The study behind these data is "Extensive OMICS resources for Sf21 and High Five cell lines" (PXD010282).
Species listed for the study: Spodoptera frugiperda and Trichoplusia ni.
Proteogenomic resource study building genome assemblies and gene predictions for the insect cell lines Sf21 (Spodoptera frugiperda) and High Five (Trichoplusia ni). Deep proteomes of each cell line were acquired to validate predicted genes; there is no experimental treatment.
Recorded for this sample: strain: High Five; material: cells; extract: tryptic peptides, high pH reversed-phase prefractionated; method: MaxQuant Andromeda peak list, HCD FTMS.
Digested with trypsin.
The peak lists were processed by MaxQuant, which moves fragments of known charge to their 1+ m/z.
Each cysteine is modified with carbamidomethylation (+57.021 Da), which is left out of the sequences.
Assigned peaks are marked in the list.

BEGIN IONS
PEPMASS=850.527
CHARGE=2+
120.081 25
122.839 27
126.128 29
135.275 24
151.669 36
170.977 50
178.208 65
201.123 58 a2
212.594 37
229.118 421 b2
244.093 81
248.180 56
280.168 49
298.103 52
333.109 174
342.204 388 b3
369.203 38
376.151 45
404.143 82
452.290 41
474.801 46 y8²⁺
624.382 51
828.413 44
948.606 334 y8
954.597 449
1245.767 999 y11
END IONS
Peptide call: DLLIPSLPLLISHIR (fairly high)
Molecular formula: C80H138N20O20
Monoisotopic mass: 1699.0396 Da
Matched intensity: 61%
Backbone bonds with an ion: 4 of 14
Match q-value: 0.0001
Protein: Exportin-2 (LOC113494292, A0A7E5VJ98)
Residues: 500-514